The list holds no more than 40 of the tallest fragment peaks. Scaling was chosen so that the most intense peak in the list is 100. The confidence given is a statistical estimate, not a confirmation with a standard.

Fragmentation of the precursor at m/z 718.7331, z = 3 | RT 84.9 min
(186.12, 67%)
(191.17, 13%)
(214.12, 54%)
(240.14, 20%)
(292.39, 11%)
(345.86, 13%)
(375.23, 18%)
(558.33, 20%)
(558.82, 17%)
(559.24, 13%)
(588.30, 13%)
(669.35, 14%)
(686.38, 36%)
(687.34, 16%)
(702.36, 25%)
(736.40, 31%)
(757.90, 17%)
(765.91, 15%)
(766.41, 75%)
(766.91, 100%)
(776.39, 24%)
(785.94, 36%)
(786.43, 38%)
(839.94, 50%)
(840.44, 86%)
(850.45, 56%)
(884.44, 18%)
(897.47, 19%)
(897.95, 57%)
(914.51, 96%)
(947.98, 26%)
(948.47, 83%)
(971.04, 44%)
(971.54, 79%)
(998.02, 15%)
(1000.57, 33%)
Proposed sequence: NVIKEVSGSRGDLIPVDSLR
ID confidence: 90%
Also possible: none close
Modified residues: none
Calculated monoisotopic mass: 2153.1804 Da
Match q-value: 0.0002
From protein: Gasdermin-D (Gsdmd, Q9D8T2)
Organism: Mus musculus
Precursor neutral mass: 2153.177 Da
Residues whose order the peaks leave open: N1-V2, I3-K4, S7-S9, R10-I14, P15-D17, S18-R20
Fragment ions: 186.12 a2+, 214.12 b2+, 375.23 y3+, 669.35 y6-NH3+, 686.38 y6+, 736.40 y14++, 785.94 y15++, 786.43 y15++ isotope, 850.45 y16++, 897.47 b9-NH3+, 914.51 b9+, 971.04 y18++, 971.54 y18++ isotope

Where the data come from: The sample was sourced from Mus musculus. Protease: trypsin. Acquisition details: instrument Orbitrap Exploris 480, fragmentation HCD.